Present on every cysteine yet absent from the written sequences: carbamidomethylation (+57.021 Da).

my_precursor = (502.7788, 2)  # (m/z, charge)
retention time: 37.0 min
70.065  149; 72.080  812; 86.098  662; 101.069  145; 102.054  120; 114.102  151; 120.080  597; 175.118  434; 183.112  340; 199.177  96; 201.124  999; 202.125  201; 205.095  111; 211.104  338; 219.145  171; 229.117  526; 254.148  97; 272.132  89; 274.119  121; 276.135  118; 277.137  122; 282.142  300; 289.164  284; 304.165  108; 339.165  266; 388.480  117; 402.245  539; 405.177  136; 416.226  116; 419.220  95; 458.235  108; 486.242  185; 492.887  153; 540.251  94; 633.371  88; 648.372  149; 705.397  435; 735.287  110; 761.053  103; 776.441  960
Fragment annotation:
| m/z | ion |
|---|---|
| 72.08 | imm(V) |
| 86.10 | imm(L/I) |
| 102.05 | a1 |
| 120.08 | imm(F) |
| 175.12 | y1 |
| 201.12 | a2 |
| 202.13 | a2 M+1 |
| 205.10 | internal-GF |
| 211.10 | b2-18 |
| 229.12 | b2 |
| 272.13 | y2-17 |
| 276.14 | internal-AGF |
| 282.14 | b3-18 |
| 289.16 | y2 |
| 304.17 | internal-GFV |
| 339.17 | b4-18 |
| 402.25 | y3 |
| 486.24 | b5-18 |
| 648.37 | y5 |
| 705.40 | y6 |
| 776.44 | y7 |
Shortlist:
  EVAGFVLNR 99%
Mass error: -2.0 ppm
Matched intensity: 77%
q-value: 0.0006
Taxon: Homo sapiens
Measured neutral mass: 1003.543 Da
Order taken from the database: E1-V2, F5-V6

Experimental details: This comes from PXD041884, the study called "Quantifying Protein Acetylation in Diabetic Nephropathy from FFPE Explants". Sample origin: Homo sapiens. Recorded for this sample: material: kidney explant tissue (formalin-fixed paraffin-embedded); clinical group: diabetic kidney disease. Enzyme used for proteolysis: trypsin. Measured on 6550 iFunnel Q-TOF LC/MS (CID).